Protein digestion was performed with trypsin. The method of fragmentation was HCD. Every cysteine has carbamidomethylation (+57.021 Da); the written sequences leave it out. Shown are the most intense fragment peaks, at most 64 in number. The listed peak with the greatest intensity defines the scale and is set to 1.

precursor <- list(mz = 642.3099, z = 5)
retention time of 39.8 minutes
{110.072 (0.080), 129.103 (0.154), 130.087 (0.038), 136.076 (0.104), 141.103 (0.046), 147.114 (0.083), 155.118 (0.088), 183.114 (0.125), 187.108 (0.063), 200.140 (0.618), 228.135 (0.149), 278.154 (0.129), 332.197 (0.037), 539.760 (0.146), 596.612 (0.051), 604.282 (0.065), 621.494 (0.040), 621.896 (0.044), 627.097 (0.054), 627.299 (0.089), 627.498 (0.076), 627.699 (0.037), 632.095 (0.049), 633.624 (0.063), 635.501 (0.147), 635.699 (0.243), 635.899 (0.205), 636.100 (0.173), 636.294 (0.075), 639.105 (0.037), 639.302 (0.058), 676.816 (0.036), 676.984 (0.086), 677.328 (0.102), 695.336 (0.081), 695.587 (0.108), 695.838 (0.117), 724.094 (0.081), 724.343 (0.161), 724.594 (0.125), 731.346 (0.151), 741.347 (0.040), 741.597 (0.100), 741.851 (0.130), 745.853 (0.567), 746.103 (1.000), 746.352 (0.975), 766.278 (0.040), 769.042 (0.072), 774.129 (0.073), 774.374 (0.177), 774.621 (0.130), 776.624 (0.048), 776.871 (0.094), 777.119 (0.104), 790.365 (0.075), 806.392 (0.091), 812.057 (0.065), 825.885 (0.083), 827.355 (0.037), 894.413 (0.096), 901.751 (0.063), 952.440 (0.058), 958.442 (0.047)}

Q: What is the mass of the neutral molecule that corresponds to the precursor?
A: That works out to 3206.513 Da: (m/z − 1.00728) × 5.

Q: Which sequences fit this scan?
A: NLSDSEKELYIQHAKEDETRYHNEMK
Est. probability: 99%

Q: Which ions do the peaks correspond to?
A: 110.07 imm(H), 129.10 y1-H2O, 130.09 y1-NH3, 136.08 imm(Y), 147.11 y1, 200.14 a2, 228.14 b2, 278.15 y2, 539.76 y8 2+, 596.61 y14 3+, 604.28 y9 2+, 639.30 y15 3+, 731.35 y17 3+, 769.04 y18 3+, 790.37 y12 2+, 806.39 b14-NH3 2+, 812.06 y19 3+, 825.89 y13 2+, 894.41 y14 2+, 958.44 y15 2+

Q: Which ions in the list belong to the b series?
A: b2.